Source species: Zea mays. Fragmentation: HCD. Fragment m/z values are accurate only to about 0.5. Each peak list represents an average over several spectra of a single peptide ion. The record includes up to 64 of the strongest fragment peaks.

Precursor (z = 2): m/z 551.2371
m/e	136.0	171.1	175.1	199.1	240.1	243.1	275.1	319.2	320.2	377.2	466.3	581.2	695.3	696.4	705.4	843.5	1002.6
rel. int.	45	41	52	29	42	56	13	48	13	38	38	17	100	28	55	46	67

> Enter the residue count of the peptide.
The peptide has 9 residues.

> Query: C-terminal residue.
Lysine [K].

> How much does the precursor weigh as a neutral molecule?
1100.460 Da. Working: subtract the proton mass 1.00728 from the m/z, then multiply by 2.

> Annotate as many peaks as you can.
319.2: y3
466.3: y4
695.3: y6
1002.6: y8
696.4: y6+i

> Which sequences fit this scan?
VC(+57.02)FDNFGDK
P(correct): 0.98